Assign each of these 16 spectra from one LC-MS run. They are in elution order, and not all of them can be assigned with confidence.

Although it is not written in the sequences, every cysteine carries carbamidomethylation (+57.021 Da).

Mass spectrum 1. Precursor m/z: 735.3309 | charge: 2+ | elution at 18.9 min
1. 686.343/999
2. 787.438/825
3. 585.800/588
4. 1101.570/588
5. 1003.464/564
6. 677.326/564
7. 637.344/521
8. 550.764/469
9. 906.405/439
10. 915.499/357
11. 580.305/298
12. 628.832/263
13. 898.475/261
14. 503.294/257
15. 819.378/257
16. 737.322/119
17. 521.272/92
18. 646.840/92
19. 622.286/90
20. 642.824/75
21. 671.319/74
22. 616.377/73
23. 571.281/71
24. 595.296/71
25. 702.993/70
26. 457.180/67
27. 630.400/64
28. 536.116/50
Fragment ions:
b4-H3PO4	457.180
y5	503.294
y11-H3PO4++	585.800
y6	616.377
y12-H3PO4++	642.824
prec-H3PO4++	686.343
y8	787.438
y9-NH3	898.475
y9	915.499
y10	1101.570
Interpretation: SNS(+79.97)WQGNLGGNKK
Conf.: 90%
Could also be: S(+79.97)NSWQGNLGGNKK 5%
The fragments leave the site open.
Modifications: phosphorylation on S3 | Error: +0.8 ppm | Protein: Disintegrin and metalloproteinase domain-containing protein 22 (ADAM22, Q9P0K1) | Protein positions: 832-844 | Residues whose order the peaks leave open: S1-S3, G6-N7, G9-K13

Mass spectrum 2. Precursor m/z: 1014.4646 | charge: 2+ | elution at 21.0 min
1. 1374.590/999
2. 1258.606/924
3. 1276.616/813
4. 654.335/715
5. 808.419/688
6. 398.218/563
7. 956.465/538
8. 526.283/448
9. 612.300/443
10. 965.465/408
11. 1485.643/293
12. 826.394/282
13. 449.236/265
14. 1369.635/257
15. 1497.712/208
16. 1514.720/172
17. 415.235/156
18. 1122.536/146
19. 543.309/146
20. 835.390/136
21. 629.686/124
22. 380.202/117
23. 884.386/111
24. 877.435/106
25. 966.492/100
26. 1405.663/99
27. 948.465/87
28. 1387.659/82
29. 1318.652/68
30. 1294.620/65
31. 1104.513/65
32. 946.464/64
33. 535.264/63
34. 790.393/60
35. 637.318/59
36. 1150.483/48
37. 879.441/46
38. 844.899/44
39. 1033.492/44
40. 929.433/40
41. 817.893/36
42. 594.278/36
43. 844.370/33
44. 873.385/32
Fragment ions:
b3-H2O	380.202
b3	398.218
y5	449.236
b4	526.283
y6	612.300
b5	654.335
y8	808.419
y16-H3PO4++	835.390
y9-H3PO4	877.435
b7	879.441
y16++	884.386
b8-H2O	948.465
prec-H3PO4++	965.465
b10-H3PO4	1122.536
y13-H3PO4	1276.616
b12-H3PO4	1318.652
y13	1374.590
y14-NH3	1485.643
Interpretation: FIHQQPQSSS(+79.97)PVYGSSAK
Conf.: 75%
Could also be: FIHQQPQSS(+79.97)SPVYGSSAK 20%
The fragments leave the site open.
Protein: Paxillin (PXN, P49023) | Protein positions: 76-93

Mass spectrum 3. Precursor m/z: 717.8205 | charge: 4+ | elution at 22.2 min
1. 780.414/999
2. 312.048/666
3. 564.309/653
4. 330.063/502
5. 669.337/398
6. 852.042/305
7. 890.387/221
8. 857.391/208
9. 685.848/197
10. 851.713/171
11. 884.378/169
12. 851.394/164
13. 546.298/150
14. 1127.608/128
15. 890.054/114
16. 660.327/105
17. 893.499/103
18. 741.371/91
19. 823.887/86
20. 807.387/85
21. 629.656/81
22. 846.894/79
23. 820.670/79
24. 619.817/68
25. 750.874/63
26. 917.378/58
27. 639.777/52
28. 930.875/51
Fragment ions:
y5	546.298
y10++	564.309
y11-H2O++	619.817
y12++	685.848
y13-H2O++	741.371
y7	780.414
y14++	807.387
y8	893.499
y10	1127.608
Interpretation: LS(+79.97)PERSSDSESNENEPHLPHGVSQR
Conf.: 60%
Could also be: LSPERSS(+79.97)DSESNENEPHLPHGVSQR 10%; LSPERS(+79.97)SDSESNENEPHLPHGVSQR 5%; LSPERSSDS(+79.97)ESNENEPHLPHGVSQR 5%
The fragments leave the site open.
Protein: Zinc phosphodiesterase ELAC protein 2 (ELAC2, Q9BQ52) | Protein positions: 207-231

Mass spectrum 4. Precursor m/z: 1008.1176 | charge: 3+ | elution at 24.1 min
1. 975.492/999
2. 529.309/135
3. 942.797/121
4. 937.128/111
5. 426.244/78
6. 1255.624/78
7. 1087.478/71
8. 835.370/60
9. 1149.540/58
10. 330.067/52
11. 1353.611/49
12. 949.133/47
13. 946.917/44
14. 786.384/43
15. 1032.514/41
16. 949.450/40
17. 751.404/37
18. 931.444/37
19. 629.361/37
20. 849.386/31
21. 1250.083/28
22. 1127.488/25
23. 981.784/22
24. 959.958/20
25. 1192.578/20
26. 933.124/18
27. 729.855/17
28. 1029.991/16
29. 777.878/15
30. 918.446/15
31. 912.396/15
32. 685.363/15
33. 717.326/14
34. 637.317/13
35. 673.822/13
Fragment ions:
b4-H3PO4	426.244
y5	529.309
y7-H3PO4	685.363
b6-NH3	717.326
b7-H3PO4	751.404
b15-H3PO4++	786.384
b15++	835.370
b7	849.386
y17++	946.917
b10-H3PO4	1032.514
y20++	1087.478
y10	1127.488
y23++	1250.083
y12-H3PO4	1255.624
y12	1353.611
Interpretation: RS(+79.97)SLPLDHGSPAQENPESEKSS(+79.97)PAVSR
Conf.: 35%
Could also be: RSS(+79.97)LPLDHGSPAQENPESEKSS(+79.97)PAVSR 35%; RS(+79.97)SLPLDHGSPAQENPESEKS(+79.97)SPAVSR 5%; RSS(+79.97)LPLDHGSPAQENPESEKS(+79.97)SPAVSR 5%
The fragments leave the site open.
Protein: DENN domain-containing protein 4C (DENND4C, Q5VZ89) | Protein positions: 1276-1302

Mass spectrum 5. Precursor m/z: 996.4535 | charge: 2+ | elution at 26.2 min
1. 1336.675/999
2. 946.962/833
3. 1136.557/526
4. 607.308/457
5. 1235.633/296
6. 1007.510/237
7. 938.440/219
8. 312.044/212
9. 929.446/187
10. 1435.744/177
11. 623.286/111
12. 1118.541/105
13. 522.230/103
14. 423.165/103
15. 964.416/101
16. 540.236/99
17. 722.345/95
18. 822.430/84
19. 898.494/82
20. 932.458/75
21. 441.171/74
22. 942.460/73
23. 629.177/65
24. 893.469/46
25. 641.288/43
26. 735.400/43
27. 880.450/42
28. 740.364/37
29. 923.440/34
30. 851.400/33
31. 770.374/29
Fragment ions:
y5	607.308
y6	735.400
y7	822.430
y8	893.469
y9	1007.510
y10-H2O	1118.541
y10	1136.557
y11	1235.633
y12	1336.675
y13	1435.744
Interpretation: SS(+79.97)QSSVTVENASKPDFTK
Conf.: 40%
Could also be: S(+79.97)SQSSVTVENASKPDFTK 20%; SSQS(+79.97)SVTVENASKPDFTK 20%; SSQSS(+79.97)VTVENASKPDFTK 15%
The fragments leave the site open.
Protein: Zinc finger protein 280C (ZNF280C, Q8ND82) | Protein positions: 114-131

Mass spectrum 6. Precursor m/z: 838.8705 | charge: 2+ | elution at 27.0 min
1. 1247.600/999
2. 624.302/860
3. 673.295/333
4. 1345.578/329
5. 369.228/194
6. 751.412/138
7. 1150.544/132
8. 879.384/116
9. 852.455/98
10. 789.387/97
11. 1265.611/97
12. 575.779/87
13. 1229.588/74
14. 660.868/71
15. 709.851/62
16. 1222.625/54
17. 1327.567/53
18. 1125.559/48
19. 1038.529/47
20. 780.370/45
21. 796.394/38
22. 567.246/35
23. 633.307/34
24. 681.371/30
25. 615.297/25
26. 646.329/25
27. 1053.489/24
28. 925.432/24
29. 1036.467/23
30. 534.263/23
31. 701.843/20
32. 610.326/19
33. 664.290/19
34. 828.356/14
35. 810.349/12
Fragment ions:
y12-H3PO4++	646.329
y7	751.412
b8-H3PO4	828.356
y8	852.455
y9	1038.529
y10	1125.559
y11	1222.625
Interpretation: SAES(+79.97)PSWTPAEHVAK
Conf.: 70%
Could also be: S(+79.97)AESPSWTPAEHVAK 15%
The fragments leave the site open.
Protein: Origin recognition complex subunit 1 (ORC1, Q13415) | Protein positions: 196-210

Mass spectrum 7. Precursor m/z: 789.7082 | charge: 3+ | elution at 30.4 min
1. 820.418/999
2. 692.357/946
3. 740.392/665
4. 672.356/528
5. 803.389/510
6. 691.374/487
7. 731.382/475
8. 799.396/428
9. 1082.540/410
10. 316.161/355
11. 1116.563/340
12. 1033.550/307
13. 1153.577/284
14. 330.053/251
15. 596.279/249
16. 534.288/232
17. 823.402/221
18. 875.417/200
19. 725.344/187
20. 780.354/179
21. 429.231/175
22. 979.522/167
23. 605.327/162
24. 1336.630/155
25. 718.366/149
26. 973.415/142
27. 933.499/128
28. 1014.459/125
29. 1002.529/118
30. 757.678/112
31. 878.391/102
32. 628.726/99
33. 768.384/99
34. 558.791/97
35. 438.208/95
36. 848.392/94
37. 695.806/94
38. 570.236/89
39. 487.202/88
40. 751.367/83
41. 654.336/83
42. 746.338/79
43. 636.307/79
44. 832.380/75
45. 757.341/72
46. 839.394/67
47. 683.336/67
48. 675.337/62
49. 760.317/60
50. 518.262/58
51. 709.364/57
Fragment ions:
b4	429.231
y5	534.288
y11-H3PO4++	558.791
y6	605.327
b6	672.356
y7-NH3	675.337
y7	692.357
y16-H3PO4++	799.396
y8-NH3	803.389
y8	820.418
y16++	848.392
y9	933.499
y10-H3PO4	1002.529
b10	1082.540
y11-H3PO4	1116.563
b11	1153.577
b13-H3PO4	1336.630
Interpretation: SDILKDPPSEANS(+79.97)IQSANATTK
Conf.: 90%
Modifications: phosphorylation on S13 | Error: +1.1 ppm | Protein: RING1 and YY1-binding protein (RYBP, Q8N488) | Protein positions: 115-136 | Residues whose order the peaks leave open: S1-L4, K5-D6, P7-E10, N12-S13, N18-K22

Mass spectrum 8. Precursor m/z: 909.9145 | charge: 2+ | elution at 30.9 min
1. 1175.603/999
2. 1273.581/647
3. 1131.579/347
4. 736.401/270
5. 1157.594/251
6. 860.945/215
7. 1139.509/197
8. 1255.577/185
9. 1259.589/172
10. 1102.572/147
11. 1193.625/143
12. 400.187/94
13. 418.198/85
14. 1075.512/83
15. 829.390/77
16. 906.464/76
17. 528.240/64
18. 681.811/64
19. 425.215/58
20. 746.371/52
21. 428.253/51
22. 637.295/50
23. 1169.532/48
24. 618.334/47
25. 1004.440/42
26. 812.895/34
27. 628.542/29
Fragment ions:
b4-H2O	400.187
b4	418.198
y3	425.215
b5-H2O	528.240
y11++	637.295
y6	736.401
y8-H3PO4	906.464
y8	1004.440
y11-H3PO4	1175.603
y11-H2O	1255.577
y11	1273.581
Interpretation: TSQTQPTATS(+79.97)PLTSYR
Conf.: 75%
Could also be: TSQTQPTAT(+79.97)SPLTSYR 10%
The fragments leave the site open.
Protein: RAS protein activator like-3 (RASAL3, Q86YV0) | Protein positions: 9-24

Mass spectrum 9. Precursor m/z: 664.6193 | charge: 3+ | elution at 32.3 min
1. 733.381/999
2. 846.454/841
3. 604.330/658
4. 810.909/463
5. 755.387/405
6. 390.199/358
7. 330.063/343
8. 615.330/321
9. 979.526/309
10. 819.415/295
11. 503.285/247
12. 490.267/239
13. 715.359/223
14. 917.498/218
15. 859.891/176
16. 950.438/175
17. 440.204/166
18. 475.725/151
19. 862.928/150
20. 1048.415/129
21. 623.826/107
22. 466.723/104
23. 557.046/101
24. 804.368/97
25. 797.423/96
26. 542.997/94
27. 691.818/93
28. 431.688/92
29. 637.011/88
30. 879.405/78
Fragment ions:
y4	390.199
y5	503.285
y6	604.330
y13++	691.818
y7-H2O	715.359
y7	733.381
y15-H2O++	804.368
y8	846.454
y9	917.498
b10-H3PO4	1048.415
Interpretation: AS(+79.97)QSRPNS(+79.97)SALETLGGEK
Conf.: 25%
Could also be: ASQS(+79.97)RPNS(+79.97)SALETLGGEK 20%; AS(+79.97)QS(+79.97)RPNSSALETLGGEK 15%; AS(+79.97)QSRPNSS(+79.97)ALETLGGEK 10%
The fragments leave the site open.

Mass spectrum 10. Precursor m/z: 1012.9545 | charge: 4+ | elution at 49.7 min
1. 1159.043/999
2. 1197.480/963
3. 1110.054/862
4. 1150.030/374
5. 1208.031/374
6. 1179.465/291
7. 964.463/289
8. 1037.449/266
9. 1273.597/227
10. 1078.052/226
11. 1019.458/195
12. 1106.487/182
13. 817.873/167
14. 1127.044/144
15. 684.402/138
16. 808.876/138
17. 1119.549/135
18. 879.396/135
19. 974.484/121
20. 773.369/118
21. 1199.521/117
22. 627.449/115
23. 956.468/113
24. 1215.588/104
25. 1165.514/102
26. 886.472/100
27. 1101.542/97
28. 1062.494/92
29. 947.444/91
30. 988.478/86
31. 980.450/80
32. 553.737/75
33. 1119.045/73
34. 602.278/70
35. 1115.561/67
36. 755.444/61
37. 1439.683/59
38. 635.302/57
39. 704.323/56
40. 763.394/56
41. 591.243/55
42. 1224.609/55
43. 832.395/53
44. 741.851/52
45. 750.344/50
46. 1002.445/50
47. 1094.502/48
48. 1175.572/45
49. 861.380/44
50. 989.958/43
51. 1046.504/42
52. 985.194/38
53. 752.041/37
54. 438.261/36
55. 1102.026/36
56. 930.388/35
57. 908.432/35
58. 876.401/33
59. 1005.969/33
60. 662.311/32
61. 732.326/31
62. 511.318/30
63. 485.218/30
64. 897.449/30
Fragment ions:
int CPLN	485.218
b13++	704.323
b7-H2O	732.326
b7	750.344
y6	763.394
b15-H2O++	808.876
b15++	817.873
y7-H3PO4	832.395
b8-H2O	861.380
b8	879.396
y7	930.388
prec-H3PO4++++	988.478
y17-H3PO4++	989.958
b10-H2O	1019.458
b10	1037.449
y20-H3PO4++	1159.043
b11-H2O	1179.465
b11	1197.480
y20-NH3++	1199.521
y20++	1208.031
y21-H3PO4++	1215.588
Interpretation: EGPTDHLESACPLNLPLQNNHTAADM(+15.99)YLS(+79.97)PVRS(+79.97)PK
Conf.: 80%

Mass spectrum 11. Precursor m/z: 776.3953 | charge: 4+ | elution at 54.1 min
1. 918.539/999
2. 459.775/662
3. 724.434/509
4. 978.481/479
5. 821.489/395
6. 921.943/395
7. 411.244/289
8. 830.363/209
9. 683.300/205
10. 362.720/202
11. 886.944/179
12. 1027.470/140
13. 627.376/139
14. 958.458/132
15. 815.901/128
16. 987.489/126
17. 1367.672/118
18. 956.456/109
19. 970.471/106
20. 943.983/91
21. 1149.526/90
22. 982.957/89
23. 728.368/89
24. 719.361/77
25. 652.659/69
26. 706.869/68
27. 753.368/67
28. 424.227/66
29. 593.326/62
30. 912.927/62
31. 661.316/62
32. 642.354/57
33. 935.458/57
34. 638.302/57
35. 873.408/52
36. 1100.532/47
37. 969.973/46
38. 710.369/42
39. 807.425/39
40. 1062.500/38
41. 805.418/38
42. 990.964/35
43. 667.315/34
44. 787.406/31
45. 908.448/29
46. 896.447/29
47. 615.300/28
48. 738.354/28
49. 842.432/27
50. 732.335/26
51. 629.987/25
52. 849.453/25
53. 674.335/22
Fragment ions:
y8++	362.720
y9++	411.244
y10++	459.775
y7	627.376
b15-H3PO4++	710.369
y8	724.434
b9-H3PO4	807.425
y9	821.489
b17++	873.408
b19-H3PO4++	908.448
b18-H2O++	912.927
y10	918.539
b20-H3PO4++	943.983
b21-H3PO4++	987.489
b21-H2O++	1027.470
Interpretation: NS(+79.97)PGLGSLVSPHGPHMPPAASIPPPPGLGGVK
Conf.: 45%
Could also be: NSPGLGSLVS(+79.97)PHGPHMPPAASIPPPPGLGGVK 30%; NSPGLGS(+79.97)LVSPHGPHMPPAASIPPPPGLGGVK 15%
The fragments leave the site open.
Protein: RING finger protein 214 (RNF214, Q8ND24) | Protein positions: 510-541

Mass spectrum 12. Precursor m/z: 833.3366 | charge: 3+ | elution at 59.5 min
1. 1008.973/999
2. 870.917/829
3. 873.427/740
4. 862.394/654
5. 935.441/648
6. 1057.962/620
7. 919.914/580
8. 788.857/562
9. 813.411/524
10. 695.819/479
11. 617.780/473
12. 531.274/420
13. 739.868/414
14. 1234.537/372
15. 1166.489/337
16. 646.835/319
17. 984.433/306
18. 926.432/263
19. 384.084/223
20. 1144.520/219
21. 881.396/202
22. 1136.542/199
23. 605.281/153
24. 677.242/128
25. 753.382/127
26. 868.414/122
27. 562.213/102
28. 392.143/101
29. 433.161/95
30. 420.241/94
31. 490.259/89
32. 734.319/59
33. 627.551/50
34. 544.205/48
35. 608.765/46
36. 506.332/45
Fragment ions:
b3	384.084
int FED	392.143
int FWR	490.259
y5	531.274
b5-H3PO4	562.213
int DFWR	605.281
y12-H2O++	608.765
y12++	617.780
y13-H3PO4++	646.835
b6-H3PO4	677.242
y13++	695.819
y14-H3PO4++	739.868
y14++	788.857
y15-H3PO4++	813.411
y15++	862.394
y16-H3PO4++	870.917
y9	873.427
y16++	919.914
y17-H3PO4++	935.441
y17++	984.433
y18-H3PO4++	1008.973
y18++	1057.962
y12-H3PO4	1136.542
b9-H3PO4	1166.489
y12	1234.537
Interpretation: S(+79.97)SEFEDFWRPPS(+79.97)PSASPASEK
Conf.: 60%
Could also be: SS(+79.97)EFEDFWRPPS(+79.97)PSASPASEK 20%; S(+79.97)SEFEDFWRPPSPSAS(+79.97)PASEK 5%
The fragments leave the site open.
Protein: Zinc finger protein Gfi-1 (GFI1, Q99684) | Protein positions: 83-103

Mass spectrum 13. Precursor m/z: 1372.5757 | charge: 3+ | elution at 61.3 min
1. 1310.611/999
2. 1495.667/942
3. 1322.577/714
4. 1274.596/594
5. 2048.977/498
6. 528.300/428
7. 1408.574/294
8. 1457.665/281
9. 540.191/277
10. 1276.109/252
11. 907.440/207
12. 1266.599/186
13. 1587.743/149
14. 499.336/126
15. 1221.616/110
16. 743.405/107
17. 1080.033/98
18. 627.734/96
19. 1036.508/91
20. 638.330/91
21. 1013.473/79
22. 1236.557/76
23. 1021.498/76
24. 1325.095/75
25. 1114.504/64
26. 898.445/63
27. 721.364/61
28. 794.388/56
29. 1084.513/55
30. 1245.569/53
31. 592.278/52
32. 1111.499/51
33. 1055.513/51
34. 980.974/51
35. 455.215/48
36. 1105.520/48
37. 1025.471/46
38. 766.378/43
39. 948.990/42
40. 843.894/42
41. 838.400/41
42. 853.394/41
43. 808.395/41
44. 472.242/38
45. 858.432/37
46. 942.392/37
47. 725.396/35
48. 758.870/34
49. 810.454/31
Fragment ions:
y4	499.336
y12-H2O++	721.364
y6-H2O	725.396
y6	743.405
y13++	758.870
y14++	794.388
y7	858.432
y16-H2O++	898.445
y16++	907.440
y17++	980.974
y8	1021.498
y19++	1080.033
y10	1221.616
Interpretation: IFDEVMGCFSDS(+79.97)PPQS(+79.97)PTFPEAGHTSLYDEDKVPR
Conf.: 50%
Could also be: IFDEVMGCFS(+79.97)DSPPQS(+79.97)PTFPEAGHTSLYDEDKVPR 15%; IFDEVMGCFS(+79.97)DS(+79.97)PPQSPTFPEAGHTSLYDEDKVPR 15%
The fragments leave the site open.
Protein: Acetyl-CoA carboxylase 1 (ACACA, Q13085) | Protein positions: 1248-1282

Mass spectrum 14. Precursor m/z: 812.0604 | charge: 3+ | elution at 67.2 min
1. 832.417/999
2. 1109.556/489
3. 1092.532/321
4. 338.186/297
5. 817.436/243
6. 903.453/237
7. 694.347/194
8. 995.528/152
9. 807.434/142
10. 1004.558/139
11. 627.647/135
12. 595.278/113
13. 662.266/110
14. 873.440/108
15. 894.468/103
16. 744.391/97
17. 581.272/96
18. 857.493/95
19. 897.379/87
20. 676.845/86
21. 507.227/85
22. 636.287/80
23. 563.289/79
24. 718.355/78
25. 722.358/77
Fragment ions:
y2	338.186
y4	581.272
y5	694.347
y6	807.434
y7	894.468
y8	995.528
y9-NH3	1092.532
y9	1109.556
Interpretation: T(+79.97)PSLPAVDTSYINTSLIQDYR
Conf.: 40%
Could also be: TPS(+79.97)LPAVDTSYINTSLIQDYR 20%; TPSLPAVDTS(+79.97)YINTSLIQDYR 15%; TPSLPAVDT(+79.97)SYINTSLIQDYR 10%
The fragments leave the site open.

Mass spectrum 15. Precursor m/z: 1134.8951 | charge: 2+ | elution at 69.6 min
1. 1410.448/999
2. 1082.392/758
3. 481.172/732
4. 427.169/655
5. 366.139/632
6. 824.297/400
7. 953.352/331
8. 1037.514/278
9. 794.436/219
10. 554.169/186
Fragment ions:
y3	427.169
y4-NH3	481.172
b7-H3PO4	824.297
b8-H3PO4	953.352
b9-H3PO4	1082.392
b11	1410.448
Interpretation: YFAES(+79.97)DEEEDDVDFAM(+15.99)FN
Conf.: 90%
Modifications: phosphorylation on S5 and oxidation on M16 | Error: -0.4 ppm | Protein: DNA topoisomerase 2-beta (TOP2B, Q02880) | Protein positions: 1609-1626 | Residues whose order the peaks leave open: Y1-D11, V12-A15, M16-N18

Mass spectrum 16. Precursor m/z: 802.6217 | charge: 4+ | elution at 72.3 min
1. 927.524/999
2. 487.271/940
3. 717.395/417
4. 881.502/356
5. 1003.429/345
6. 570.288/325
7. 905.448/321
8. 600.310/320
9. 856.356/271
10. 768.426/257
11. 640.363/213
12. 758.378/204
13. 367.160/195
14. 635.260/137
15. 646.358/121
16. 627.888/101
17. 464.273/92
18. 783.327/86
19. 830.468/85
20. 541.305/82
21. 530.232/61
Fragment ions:
int PPGD	367.160
y5	487.271
b6	541.305
b7	640.363
y8-H3PO4	758.378
b8	768.426
y8	856.356
b9	881.502
y9-H3PO4	905.448
y9	1003.429
Interpretation: VVLGDGVQLPPGDYSTT(+79.97)PGGTLFSTT(+79.97)PGGTR
Conf.: 20%
Could also be: VVLGDGVQLPPGDYSTT(+79.97)PGGTLFS(+79.97)TTPGGTR 5%; VVLGDGVQLPPGDYS(+79.97)TTPGGTLFSTT(+79.97)PGGTR 5%; VVLGDGVQLPPGDYST(+79.97)TPGGTLFSTT(+79.97)PGGTR 5%
The fragments leave the site open.

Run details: This one is from Homo sapiens. Recorded for this sample: strain: P31/FUJ; material: acute myeloid leukaemia cell line cells; health: acute myeloid leukaemia; treatment: cytarabine; dose: 2 µM; time: 2 h; extract: phosphopeptide enrichment (TiO2). Cleavage enzyme: trypsin. MS instrument: Q Exactive.